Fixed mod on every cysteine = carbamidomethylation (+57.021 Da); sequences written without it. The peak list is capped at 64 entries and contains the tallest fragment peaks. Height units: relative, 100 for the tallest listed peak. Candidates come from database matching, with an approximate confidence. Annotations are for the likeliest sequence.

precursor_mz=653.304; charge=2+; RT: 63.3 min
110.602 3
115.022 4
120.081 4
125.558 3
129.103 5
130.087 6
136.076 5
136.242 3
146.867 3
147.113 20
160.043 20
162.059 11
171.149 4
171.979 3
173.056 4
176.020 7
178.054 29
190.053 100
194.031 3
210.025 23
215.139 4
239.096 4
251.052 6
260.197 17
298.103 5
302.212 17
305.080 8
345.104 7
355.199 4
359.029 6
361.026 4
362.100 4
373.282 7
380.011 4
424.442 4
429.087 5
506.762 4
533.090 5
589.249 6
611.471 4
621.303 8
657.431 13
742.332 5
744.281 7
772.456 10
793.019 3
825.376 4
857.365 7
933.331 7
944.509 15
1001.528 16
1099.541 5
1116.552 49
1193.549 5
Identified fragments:
* 147.11 = y1 +K
* 260.20 = y2 +I
* 373.28 = y3 +I
* 657.43 = y6 +GNL
* 772.46 = y7 +D
* 944.51 = y9 +GD
* 1001.53 = y10 +G
* 1116.55 = y11 +D
* 190.05 = b1 +[Acetyl]-M[Oxidation]
* 305.08 = b2 +D
* 362.10 = b3 +G
* 933.33 = b9
* 129.10 = y1-H2O
* 130.09 = y1-NH3
* 298.10 = b3-CH4SO
* 162.06 = a1
* 621.30 = precursor-CH4SO++
* 173.06 = int(DG)
* 345.10 = int(DGGD)
Leading candidate: [Acetyl]-M[Oxidation]DGGDDGNLIIK (99%)
Theoretical neutral mass: 1304.5918 Da | Share of listed intensity explained: 58% | Bonds covered: 8 of 11 | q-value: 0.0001 | Protein's organism: Homo sapiens | Measured neutral mass: 1304.593 Da

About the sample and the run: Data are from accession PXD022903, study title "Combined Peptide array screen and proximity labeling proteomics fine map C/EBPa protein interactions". Sample organism: Homo sapiens. Experimental condition: strain: NB4; material: cells; extract: neutravidin pulldown of biotinylated proteins; method: BioID, label-free DDA, Q Exactive HF-X. For digestion, trypsin was used. Fragmentation method: HCD.